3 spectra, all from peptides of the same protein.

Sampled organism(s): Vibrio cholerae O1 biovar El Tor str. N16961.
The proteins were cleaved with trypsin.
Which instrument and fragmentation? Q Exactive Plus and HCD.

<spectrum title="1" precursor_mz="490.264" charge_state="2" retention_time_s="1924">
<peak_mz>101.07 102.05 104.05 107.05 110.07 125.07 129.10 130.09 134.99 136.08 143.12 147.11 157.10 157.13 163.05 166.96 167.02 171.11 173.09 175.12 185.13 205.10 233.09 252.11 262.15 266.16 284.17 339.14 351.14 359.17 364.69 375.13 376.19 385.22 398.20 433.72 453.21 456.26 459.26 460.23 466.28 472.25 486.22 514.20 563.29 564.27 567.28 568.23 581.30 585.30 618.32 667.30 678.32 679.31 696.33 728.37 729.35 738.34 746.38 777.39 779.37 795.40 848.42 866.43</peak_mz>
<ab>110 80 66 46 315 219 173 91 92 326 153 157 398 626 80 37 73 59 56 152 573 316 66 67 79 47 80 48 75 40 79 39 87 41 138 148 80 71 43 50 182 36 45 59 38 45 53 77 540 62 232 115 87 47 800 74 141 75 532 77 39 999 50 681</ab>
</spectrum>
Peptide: LAVDDRYK
Posterior probability: 0.99
Next best: none found
Explained peaks: 795.40 -> y6; 696.33 -> y5; 866.43 -> y7; 157.13 -> a2; 185.13 -> b2; 581.30 -> y4; 136.08 -> immonium Y; 466.28 -> y3; 129.10 -> y1-H2O; 147.11 -> y1; 143.12 -> int AV-CO; 433.72 -> y7 2+; 398.20 -> y6 2+; 130.09 -> y1-NH3; 678.32 -> y5-H2O; 777.39 -> y6-H2O; 171.11 -> int AV; 848.42 -> y7-H2O; 679.31 -> y5-NH3; 564.27 -> y4-NH3; 563.29 -> y4-H2O

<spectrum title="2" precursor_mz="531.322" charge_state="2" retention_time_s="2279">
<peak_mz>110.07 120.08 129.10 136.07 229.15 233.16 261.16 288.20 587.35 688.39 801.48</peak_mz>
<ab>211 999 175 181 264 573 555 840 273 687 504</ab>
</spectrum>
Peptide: LFITIADIR
Posterior probability: 0.99
Next best: none found
Explained peaks: 120.08 -> immonium F; 288.20 -> y2; 688.39 -> y6; 233.16 -> a2; 261.16 -> b2; 801.48 -> y7; 587.35 -> y5

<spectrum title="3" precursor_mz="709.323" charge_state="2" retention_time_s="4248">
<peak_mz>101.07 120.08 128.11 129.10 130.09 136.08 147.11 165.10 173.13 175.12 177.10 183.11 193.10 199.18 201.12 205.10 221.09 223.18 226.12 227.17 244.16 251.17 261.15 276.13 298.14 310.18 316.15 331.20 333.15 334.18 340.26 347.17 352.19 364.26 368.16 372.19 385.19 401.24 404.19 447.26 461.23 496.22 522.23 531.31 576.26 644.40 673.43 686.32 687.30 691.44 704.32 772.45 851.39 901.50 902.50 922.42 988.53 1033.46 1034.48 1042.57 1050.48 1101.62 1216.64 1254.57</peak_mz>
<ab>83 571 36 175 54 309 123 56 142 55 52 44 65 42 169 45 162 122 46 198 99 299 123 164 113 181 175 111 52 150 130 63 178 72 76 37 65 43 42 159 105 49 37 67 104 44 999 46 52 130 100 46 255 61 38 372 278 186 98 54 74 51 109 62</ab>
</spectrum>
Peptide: YGFQAFQDAENK
Posterior probability: 0.99
Next best: none found
Explained peaks: 120.08 -> immonium F; 922.42 -> y8; 136.08 -> immonium Y; 851.39 -> y7; 1033.46 -> y9-NH3; 129.10 -> y1-H2O; 221.09 -> b2; 147.11 -> y1; 261.15 -> y2; 461.23 -> y4; 576.26 -> y5; 704.32 -> y6; 101.07 -> immonium Q; 368.16 -> b3; 1050.48 -> y9; 193.10 -> a2; 347.17 -> int FQA; 1254.57 -> y11; 130.09 -> y1-NH3; 333.15 -> int GFQ; 687.30 -> y6-NH3; 496.22 -> b4; 404.19 -> int GFQA; 372.19 -> y3-H2O

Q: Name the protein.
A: N-acetyltransferase domain-containing protein (VC_A0318, Q9K2P7).

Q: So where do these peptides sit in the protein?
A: LAVDDRYK (91-98), YGFQAFQDAENK (141-152), LFITIADIR (153-161).

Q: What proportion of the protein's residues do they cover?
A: Residues covered: 29; residues in the protein: 165; coverage: 18%.